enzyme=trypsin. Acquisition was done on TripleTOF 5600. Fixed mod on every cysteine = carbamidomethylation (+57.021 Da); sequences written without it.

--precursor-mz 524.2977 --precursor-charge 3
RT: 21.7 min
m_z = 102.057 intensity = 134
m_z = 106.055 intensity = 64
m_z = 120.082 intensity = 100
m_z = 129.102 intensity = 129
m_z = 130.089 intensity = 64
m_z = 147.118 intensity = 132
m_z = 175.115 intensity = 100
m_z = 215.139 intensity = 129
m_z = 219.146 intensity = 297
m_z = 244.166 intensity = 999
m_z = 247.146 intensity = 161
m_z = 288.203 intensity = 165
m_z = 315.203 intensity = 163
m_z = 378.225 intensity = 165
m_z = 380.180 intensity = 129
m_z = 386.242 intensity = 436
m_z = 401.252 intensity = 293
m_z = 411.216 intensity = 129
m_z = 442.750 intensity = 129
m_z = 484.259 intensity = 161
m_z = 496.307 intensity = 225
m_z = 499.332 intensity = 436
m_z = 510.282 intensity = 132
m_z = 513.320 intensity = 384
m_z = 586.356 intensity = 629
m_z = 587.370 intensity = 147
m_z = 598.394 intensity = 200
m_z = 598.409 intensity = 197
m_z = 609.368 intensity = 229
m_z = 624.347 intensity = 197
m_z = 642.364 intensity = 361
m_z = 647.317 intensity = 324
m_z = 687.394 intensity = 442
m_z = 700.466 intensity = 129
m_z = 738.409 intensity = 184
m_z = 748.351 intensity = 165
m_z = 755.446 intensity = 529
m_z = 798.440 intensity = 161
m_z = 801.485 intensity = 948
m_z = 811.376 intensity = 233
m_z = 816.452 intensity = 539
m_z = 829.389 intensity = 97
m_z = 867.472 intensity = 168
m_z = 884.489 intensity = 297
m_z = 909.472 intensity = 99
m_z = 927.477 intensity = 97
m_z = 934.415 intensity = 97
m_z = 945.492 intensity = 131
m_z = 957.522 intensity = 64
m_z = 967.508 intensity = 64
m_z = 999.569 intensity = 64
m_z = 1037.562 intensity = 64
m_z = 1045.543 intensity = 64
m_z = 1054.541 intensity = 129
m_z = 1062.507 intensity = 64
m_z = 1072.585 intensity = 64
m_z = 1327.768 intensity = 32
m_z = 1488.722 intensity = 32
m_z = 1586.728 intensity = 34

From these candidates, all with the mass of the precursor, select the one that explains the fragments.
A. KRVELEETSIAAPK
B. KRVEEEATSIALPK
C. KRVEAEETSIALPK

A, which is KRVELEETSIAAPK. Matched b and y fragment ions: 13 for A, 3 for B and 2 for C.

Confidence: 99%
Assigned peaks: 102.057: imm(E), 129.102: y1-H2O, 130.089: y1-NH3, 244.166: y2, 315.203: y3, 378.225: b6²⁺, 386.242: y4, 442.750: b7²⁺, 484.259: b8-H2O²⁺, 499.332: y5, 513.320: b4, 586.356: y6, 609.368: b5-NH3, 687.394: y7, 738.409: b6-NH3, 755.446: b6, 798.440: y8-H2O, 816.452: y8, 867.472: b7-NH3, 884.489: b7, 927.477: y9-H2O, 945.492: y9, 967.508: b8-H2O, 1054.541: b9-H2O, 1072.585: b9